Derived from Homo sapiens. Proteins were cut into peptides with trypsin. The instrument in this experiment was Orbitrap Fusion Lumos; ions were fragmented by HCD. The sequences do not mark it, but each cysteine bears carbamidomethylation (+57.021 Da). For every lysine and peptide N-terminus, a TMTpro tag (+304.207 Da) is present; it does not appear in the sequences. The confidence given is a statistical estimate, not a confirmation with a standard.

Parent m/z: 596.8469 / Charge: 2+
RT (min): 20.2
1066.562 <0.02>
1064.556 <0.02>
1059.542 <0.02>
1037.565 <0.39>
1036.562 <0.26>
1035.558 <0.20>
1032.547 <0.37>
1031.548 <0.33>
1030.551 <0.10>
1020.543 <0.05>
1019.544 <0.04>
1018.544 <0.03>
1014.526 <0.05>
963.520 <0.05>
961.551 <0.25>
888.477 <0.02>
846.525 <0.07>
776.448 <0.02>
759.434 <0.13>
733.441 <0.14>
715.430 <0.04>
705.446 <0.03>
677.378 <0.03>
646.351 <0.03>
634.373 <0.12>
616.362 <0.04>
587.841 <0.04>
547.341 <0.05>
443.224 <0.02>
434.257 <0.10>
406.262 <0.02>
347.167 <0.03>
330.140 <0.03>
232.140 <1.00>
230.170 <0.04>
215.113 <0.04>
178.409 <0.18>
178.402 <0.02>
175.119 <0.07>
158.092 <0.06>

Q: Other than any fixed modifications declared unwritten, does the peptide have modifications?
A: None.

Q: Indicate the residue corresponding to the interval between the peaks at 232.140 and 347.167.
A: The gap is 115.027, which matches aspartate (D), residue mass 115.027.

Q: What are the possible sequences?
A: ELSVIDGR - very strong

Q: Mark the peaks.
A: y1 (175.119), y2 (232.140), y3 (347.167), y6 (646.351), y7 (759.434), b1 (434.257), b2 (547.341), b3 (634.373), b4 (733.441), b5 (846.525), b6 (961.551), y1-17 (158.092), y2-17 (215.113), y3-17 (330.140), y4-17 (443.224), b3-18 (616.362), b4-18 (715.430), a1 (406.262), a4 (705.446), prec-18(2+) (587.841)

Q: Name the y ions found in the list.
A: y1, y2, y3, y6 and y7.